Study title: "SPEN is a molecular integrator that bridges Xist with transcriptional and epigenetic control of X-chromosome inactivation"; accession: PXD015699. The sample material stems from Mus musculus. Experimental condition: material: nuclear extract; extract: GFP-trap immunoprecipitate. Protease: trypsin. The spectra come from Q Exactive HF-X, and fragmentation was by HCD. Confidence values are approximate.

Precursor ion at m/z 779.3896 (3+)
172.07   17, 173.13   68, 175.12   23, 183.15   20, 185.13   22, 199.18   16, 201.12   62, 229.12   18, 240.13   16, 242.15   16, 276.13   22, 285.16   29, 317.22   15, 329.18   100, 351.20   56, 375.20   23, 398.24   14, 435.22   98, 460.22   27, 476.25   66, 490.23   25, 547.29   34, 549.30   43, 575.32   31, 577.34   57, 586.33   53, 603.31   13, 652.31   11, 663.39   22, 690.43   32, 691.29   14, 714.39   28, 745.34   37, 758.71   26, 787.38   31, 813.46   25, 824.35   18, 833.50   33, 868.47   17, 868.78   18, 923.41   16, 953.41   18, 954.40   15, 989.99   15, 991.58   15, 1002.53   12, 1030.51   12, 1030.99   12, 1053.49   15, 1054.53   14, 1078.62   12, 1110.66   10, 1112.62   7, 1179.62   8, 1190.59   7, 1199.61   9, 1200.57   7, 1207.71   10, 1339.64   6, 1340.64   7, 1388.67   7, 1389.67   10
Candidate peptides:
1. LDIGSYESEYTSSTLLPYGIK (prob. 0.90)
Modified residues: none; Calculated mass: 2335.1471 Da; Precursor mass error: -0.1 ppm; Intensity explained: 13%; Bond coverage: 5 of 20; Protein: Eomesodermin homolog (Eomes, O54839); Residues the ladder does not order: L1-D2, I3-T11, S13-L16, P17-Y18, G19-K21
Peak annotations:
ion	m/z
y3 +GIK	317.22
y5 +PY	577.34
y9	991.58
y10 +S	1078.62
y19^2	1054.53
b2 +LD	229.12
a2	201.12